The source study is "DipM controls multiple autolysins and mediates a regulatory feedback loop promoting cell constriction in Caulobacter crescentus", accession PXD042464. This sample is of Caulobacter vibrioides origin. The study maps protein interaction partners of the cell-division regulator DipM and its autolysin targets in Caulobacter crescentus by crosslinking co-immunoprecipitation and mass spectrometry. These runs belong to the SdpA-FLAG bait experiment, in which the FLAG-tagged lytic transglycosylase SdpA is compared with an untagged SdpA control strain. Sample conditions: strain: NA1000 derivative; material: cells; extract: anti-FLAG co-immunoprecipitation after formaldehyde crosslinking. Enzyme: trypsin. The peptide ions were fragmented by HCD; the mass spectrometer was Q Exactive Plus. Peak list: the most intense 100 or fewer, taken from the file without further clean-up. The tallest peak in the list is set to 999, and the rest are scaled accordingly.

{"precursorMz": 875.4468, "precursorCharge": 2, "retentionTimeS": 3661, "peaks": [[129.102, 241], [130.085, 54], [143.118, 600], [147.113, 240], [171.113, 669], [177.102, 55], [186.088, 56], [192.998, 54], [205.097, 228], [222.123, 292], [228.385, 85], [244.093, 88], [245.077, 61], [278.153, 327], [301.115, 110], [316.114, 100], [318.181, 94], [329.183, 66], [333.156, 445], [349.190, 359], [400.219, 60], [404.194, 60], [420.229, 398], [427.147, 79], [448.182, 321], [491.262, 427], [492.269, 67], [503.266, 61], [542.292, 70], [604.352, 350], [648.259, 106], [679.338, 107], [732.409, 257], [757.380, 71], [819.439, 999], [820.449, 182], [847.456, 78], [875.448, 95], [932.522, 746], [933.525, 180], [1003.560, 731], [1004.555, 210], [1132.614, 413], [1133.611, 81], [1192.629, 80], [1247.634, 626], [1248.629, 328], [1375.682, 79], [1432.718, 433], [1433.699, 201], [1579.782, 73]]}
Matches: {"AVFGQDEALSQLAAAMK": "99%"}
Modifications: none
Molecular formula: C76H124N20O25S
Theoretical neutral mass: 1748.8767 Da
Precursor error: +1.3 ppm
Matched intensity: 90%
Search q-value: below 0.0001
Protein match: ATP-dependent clp protease ATP-binding subunit ClpA (clpA, A0A0H3C9D6)
Residues: 471-487
Protein's organism: Caulobacter vibrioides
Observed mass: 1748.879 Da
Fragment assignments:
y1-H2O	129.102
y1-NH3	130.085
a2	143.118
y1	147.113
b2	171.113
int. FG-CO	177.102
int. GQ	186.088
int. FG	205.097
int. QD	244.093
int. DE	245.077
y2	278.153
int. GQD	301.115
int. DEA	316.114
b3	318.181
int. LSQ	329.183
int. FGQ	333.156
y3	349.190
int. ALSQ	400.219
y4	420.229
int. FGQD	448.182
y5	491.262
y5 M+1	492.269
b5	503.266
y6	604.352
y13-H2O 2+	679.338
y7	732.409
y8	819.439
y8 M+1	820.449
precursor 2+	875.448
y9	932.522
y9 M+1	933.525
y10	1003.560
y10 M+1	1004.555
y11	1132.614
y11 M+1	1133.611
y12	1247.634
y12 M+1	1248.629
y13	1375.682
y14	1432.718
y15	1579.782